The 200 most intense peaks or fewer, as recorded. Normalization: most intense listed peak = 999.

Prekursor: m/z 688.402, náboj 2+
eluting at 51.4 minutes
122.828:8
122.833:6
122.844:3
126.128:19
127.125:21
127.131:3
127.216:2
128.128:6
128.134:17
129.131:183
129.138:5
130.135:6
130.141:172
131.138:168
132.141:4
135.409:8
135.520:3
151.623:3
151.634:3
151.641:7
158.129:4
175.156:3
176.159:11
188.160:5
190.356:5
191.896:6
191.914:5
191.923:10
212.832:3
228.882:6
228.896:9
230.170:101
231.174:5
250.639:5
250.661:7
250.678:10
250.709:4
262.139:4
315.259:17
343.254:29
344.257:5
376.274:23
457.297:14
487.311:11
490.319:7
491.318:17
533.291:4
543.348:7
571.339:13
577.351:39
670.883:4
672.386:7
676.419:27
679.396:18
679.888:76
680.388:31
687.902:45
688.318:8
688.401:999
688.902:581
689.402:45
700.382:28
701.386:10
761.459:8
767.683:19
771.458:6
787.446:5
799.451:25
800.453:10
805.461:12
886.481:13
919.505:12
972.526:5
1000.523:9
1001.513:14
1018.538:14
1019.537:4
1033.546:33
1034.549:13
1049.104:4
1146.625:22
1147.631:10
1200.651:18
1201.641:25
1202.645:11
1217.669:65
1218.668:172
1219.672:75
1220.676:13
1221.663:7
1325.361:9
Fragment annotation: 126.128: tag reporter; 127.125: tag reporter; 127.131: tag reporter; 128.128: tag reporter; 128.134: tag reporter; 129.131: tag reporter; 129.138: tag reporter; 130.135: tag reporter; 130.141: tag reporter; 131.138: tag reporter; 132.141: tag reporter iso1; 230.170: tag ion; 231.174: tag ion iso1; 315.259: a1; 343.254: b1; 344.257: b1 iso1; 376.274: y1; 457.297: b2; 490.319: y2; 543.348: a3; 571.339: b3; 577.351: y3; 672.386: a4; 676.419: y4; 679.396: precursor-H2O^2+; 679.888: precursor-NH3^2+; 680.388: precursor-NH3^2+ iso1; 688.401: precursor^2+; 688.902: precursor^2+ iso1; 689.402: precursor^2+ iso2; 700.382: b4; 701.386: b4 iso1; 771.458: a5; 787.446: y5-H2O; 799.451: b5; 800.453: b5 iso1; 805.461: y5; 886.481: b6; 919.505: y6; 972.526: a7; 1000.523: b7; 1033.546: y7; 1034.549: y7 iso1
Peptide call: (+229.16)-LNNEVSNK(+229.16)
Estimated confidence: 0.99
Competing matches: none close
Mods: a TMT 6/10/11-plex tag on the N-terminus and a TMT 6/10/11-plex tag on K8; Calculated monoisotopic mass: 1374.7873 Da; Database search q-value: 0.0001; Precursor neutral mass: 1374.789 Da; Residues the ladder does not order: none

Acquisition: The sample was sourced from Lacticaseibacillus rhamnosus. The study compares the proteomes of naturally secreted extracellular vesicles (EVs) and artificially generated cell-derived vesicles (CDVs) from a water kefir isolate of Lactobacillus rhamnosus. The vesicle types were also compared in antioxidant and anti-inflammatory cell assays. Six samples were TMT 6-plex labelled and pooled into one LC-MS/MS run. Protein cleavage by trypsin. Ions fragmented via HCD.